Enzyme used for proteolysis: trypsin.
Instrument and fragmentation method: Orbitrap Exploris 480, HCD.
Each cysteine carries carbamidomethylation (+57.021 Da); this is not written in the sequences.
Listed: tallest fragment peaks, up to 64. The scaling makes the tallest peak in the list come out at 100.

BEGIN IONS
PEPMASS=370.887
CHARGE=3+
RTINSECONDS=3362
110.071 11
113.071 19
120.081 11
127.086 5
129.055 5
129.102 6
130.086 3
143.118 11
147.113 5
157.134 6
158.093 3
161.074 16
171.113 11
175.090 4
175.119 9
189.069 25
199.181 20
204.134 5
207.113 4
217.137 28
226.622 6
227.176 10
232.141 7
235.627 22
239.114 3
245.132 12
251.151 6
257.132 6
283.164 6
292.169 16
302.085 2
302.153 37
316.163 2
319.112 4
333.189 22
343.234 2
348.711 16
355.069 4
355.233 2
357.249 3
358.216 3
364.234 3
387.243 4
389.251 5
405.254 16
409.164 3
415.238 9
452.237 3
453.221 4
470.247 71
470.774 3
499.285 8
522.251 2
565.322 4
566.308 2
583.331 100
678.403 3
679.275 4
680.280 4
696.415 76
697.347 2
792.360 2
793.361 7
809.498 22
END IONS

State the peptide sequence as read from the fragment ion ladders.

The precursor sits at m/z 370.887 with charge 3+, so the neutral mass is 1109.639 Da.

y series, C-terminal end first, starting from the mass of water plus a proton (19.018):
y1 175.119: +156.101 = R
y2 232.141: +57.022 = G
y3 333.189: +101.048 = T
y4 470.247: +137.058 = H
y5 583.331: +113.084 = L/I
y6 696.415: +113.084 = L/I
y7 809.498: +113.083 = L/I
Spacing between the final y ion and MH+: 301.15 = a gap that this step does not resolve

Reading from the N-terminal end, the b series starts at a proton (1.007):
b2 171.113: +170.106 = a mass that would fit A + V, or G + L/I
b3 302.153: +131.040 = M
b4 415.238: +113.085 = L/I

From these steps alone: (170.106 Da)MLLLHTGR. L is written for L/I.

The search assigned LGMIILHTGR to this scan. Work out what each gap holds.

LG accounts for the 170.106 gap (calc. 170.106).
Whole peptide: calculated 1109.638 Da, measured 1109.639.

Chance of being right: 99%
Labelled peaks: {"110.071": "imm H", "143.118": "a2+", "158.093": "y1-NH3+", "161.074": "int(GM-CO)", "171.113": "b2+", "175.119": "y1+", "189.069": "int(GM)", "199.181": "int(II-CO)", "217.137": "int(MI-CO)", "226.622": "y4-H2O++", "227.176": "int(II)", "232.141": "y2+", "235.627": "y4++", "239.114": "int(HT)", "245.132": "int(MI)", "251.151": "int(LH)", "283.164": "y5-H2O++", "292.169": "y5++", "302.153": "b3+", "316.163": "y3-NH3+", "333.189": "y3+", "348.711": "y6++", "358.216": "int(MII)", "364.234": "int(ILH)", "387.243": "a4+", "405.254": "y7++", "415.238": "b4+", "452.237": "y4-H2O+", "453.221": "y4-NH3+", "470.247": "y4+", "470.774": "y8++", "499.285": "y9++", "565.322": "y5-H2O+", "566.308": "y5-NH3+", "583.331": "y5+", "678.403": "y6-H2O+", "696.415": "y6+", "809.498": "y7+"}